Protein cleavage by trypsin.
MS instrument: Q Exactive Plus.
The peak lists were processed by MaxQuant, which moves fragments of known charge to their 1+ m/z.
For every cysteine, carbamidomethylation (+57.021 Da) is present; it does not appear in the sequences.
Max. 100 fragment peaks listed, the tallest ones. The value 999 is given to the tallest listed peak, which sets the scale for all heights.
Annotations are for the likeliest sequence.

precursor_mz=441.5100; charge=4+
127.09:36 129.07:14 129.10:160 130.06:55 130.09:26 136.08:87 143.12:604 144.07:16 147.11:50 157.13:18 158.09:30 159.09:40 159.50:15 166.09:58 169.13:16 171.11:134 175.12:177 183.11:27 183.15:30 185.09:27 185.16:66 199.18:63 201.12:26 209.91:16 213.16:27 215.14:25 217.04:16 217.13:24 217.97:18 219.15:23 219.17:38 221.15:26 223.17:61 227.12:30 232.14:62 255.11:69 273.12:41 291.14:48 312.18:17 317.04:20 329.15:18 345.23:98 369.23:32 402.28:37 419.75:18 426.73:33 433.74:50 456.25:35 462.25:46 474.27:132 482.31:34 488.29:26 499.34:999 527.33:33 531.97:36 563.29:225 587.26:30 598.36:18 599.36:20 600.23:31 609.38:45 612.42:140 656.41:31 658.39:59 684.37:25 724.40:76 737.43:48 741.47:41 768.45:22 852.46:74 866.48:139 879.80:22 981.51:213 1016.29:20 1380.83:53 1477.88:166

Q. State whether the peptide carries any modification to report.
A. Negative.

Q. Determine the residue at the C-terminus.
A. Arginine (R).

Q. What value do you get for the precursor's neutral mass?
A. 1762.011 Da, calculated as (m/z − 1.00728) × 4.

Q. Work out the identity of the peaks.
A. 143.12: a2; 158.09: y1-NH3; 171.11: b2; 175.12: y1; 402.28: y3; 482.31: y4-NH3; 499.34: y4; 609.38: int(PLRLE); 612.42: y5; 737.43: int(PLRLEQ); 741.47: y6; 1380.83: y11; 1477.88: y12

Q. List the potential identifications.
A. GIDPLRLEQELPVKR
Assignment confidence: firm